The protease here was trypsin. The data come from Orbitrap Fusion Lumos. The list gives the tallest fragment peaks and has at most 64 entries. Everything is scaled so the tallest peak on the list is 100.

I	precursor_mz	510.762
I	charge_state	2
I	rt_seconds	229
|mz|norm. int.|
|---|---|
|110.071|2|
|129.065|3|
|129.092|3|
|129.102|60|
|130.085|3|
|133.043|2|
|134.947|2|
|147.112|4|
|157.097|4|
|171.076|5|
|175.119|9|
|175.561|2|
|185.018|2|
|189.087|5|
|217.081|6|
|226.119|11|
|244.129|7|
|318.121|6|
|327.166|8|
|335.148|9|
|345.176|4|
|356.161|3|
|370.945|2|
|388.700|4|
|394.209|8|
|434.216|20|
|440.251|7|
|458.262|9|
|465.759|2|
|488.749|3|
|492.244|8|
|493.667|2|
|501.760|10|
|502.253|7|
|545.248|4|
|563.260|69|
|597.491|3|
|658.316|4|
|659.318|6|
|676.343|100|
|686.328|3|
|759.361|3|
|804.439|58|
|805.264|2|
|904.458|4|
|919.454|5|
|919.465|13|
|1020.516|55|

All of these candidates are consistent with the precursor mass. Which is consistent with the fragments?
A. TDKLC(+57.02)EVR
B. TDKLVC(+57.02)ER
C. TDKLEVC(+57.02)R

C, sequence TDKLEVC(+57.02)R. Count of matched b and y ions: 8 for A, 8 for B and 10 for C.

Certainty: confident
Assigned peaks: 133.04: immonium C(cam); 175.12: y1; 189.09: a2; 217.08: b2; 244.13: DK internal; 318.12: y2-NH3; 327.17: b3-H2O; 335.15: y2; 345.18: b3; 394.21: y6-NH3++; 434.22: y3; 440.25: b4-H2O; 458.26: b4; 501.76: parent-H2O++; 502.25: parent-NH3++; 545.25: y4-H2O; 563.26: y4; 659.32: y5-NH3; 676.34: y5; 804.44: y6; 919.47: y7; 1020.52: parent